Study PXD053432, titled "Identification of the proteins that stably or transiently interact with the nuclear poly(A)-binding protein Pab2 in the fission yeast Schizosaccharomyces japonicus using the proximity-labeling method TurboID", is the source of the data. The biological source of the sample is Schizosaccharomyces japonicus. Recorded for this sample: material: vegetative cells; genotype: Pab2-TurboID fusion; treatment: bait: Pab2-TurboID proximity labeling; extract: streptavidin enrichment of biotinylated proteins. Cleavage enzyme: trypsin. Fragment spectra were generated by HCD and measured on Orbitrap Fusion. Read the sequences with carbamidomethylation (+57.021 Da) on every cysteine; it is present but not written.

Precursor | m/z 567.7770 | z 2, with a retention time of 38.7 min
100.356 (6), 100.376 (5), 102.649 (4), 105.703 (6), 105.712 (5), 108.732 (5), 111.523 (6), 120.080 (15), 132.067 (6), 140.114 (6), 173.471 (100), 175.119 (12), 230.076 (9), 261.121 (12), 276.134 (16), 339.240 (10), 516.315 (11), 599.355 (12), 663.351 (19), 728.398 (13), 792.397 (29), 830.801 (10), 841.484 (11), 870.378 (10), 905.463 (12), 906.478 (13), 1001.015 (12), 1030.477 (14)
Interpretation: NDLEM[Oxidation]LVER
Assignment confidence: 99%
Alternatives: none close
Mods: oxidation on M5; Formula: C46H79N13O18S; Cleavages seen: 5 of 8; From protein: 26S proteasome regulatory subunit RPN1 (mts4, B6K4S6); Protein positions: 53-61; Species: Schizosaccharomyces japonicus; Measured neutral mass: 1133.539 Da; Order not shown by the fragments: N1-D2, L6-E8
Peaks accounted for: 175.119 y1; 230.076 b2; 516.315 y4; 599.355 y5-CH4SO; 663.351 y5; 728.398 y6-CH4SO; 792.397 y6; 841.484 y7-CH4SO; 905.463 y7